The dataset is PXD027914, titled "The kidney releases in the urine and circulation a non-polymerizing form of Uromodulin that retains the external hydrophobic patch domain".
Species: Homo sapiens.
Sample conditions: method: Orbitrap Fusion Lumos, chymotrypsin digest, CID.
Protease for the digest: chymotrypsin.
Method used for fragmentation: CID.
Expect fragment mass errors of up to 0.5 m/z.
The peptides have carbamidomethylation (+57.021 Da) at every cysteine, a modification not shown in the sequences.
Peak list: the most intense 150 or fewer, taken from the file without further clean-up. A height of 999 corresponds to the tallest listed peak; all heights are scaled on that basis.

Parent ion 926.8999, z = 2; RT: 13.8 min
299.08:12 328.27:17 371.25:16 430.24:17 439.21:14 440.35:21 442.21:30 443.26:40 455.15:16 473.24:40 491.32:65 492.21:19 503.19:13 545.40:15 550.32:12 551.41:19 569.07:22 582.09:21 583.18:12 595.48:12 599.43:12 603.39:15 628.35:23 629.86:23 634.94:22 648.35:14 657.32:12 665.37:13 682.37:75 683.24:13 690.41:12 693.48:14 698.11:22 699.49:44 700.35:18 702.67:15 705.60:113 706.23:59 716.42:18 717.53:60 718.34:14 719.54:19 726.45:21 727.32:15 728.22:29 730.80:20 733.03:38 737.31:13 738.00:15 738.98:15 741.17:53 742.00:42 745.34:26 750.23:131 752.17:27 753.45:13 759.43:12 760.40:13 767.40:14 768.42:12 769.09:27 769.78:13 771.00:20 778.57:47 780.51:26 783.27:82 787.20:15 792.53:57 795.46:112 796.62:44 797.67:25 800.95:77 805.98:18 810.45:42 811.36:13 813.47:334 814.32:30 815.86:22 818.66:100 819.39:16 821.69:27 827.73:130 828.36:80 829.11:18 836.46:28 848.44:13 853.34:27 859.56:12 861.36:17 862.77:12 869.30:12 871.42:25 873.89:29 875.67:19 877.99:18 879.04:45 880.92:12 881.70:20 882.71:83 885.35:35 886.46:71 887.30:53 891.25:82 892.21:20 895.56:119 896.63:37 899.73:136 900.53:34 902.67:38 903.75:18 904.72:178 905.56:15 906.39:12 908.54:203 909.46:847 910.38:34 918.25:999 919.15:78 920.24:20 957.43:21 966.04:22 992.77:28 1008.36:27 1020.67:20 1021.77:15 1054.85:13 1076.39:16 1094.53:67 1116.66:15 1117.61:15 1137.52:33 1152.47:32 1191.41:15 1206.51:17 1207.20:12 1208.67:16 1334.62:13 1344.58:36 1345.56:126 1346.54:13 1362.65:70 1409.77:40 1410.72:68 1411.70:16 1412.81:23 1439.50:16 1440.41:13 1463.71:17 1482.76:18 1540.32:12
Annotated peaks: 491.32 = y4 | 628.35 = y5 +H | 699.49 = y6 +A | 828.36 = y7 +E | 957.43 = y8 +E | 1094.53 = y9 +H | 1362.65 = b11 | 750.23 = b12²⁺ +H | 810.45 = y7-H2O | 1137.52 = b9-NH3 | 1344.58 = b11-H2O | 1345.56 = b11-NH3 | 918.25 = p-H2O²⁺ | 492.21 = y4 M+1 | 700.35 = y6 M+1 | 811.36 = y7-H2O M+1 | 1346.54 = b11-NH3 M+1
Top candidate: QWVSEEHEEAHHTAY
How sure: 99%
PTMs: none; Molecular formula: C81H109N23O28; Precursor mass error: +2.2 ppm; Explained intensity: 25%; Backbone bonds with an ion: 7 of 14; Order not shown by the fragments: Q1-E6, T13-Y15